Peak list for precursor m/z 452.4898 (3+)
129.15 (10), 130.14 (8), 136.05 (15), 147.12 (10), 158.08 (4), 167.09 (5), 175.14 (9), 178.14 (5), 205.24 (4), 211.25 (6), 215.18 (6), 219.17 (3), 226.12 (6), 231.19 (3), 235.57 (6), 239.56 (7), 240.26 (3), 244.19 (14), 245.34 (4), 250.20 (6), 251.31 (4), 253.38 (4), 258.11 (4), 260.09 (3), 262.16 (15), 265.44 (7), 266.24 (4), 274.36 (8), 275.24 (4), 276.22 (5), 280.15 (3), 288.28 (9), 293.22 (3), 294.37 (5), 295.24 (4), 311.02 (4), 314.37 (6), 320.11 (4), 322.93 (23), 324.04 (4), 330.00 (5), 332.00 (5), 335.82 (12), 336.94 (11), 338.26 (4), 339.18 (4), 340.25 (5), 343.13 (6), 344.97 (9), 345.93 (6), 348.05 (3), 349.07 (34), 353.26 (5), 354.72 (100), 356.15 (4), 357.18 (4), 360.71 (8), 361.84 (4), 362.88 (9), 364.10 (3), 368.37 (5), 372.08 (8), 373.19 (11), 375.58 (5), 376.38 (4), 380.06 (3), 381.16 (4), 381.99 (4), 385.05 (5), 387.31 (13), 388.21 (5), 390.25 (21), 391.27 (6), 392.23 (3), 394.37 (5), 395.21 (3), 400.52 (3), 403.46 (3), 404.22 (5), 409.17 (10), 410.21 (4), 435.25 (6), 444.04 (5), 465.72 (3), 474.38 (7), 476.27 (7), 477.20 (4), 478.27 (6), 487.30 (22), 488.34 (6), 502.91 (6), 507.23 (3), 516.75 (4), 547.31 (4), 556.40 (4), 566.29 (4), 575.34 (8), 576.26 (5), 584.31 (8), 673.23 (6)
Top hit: no peptide assigned

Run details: organism=Mus musculus. Acquired on Orbitrap Fusion Lumos. Fragment masses are of low resolution, good to about 0.5 m/z.